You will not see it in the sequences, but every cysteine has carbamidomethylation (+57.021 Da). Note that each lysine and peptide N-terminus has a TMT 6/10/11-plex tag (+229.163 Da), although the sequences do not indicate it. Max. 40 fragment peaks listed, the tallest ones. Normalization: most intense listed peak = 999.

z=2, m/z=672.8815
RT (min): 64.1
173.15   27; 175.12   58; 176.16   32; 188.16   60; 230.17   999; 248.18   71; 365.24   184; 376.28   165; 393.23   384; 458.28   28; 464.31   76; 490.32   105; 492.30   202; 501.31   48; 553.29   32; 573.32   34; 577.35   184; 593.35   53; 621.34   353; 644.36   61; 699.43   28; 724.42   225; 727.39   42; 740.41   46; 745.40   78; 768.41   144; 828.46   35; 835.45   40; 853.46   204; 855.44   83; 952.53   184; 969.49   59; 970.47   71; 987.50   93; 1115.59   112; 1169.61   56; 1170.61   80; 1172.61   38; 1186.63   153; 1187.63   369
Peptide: YVEFSNK 99%
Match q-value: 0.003
Taxon: Mus musculus
Neutral mass: 1343.748 Da
Residues whose order the peaks leave open: none
Annotated peaks: 230.17 = tag ion, 365.24 = a1+, 376.28 = y1+, 393.23 = b1+, 464.31 = a2+, 490.32 = y2+, 492.30 = b2+, 577.35 = y3+, 593.35 = a3+, 621.34 = b3+, 724.42 = y4+, 740.41 = a4+, 768.41 = b4+, 835.45 = y5-H2O+, 853.46 = y5+, 855.44 = b5+, 952.53 = y6+, 969.49 = b6+

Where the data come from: The sample is from Mus musculus. Experimental condition: material: jejunal tissue. The sample was digested using trypsin. Mass spectrometer: Orbitrap Fusion Lumos. Fragmentation method: HCD.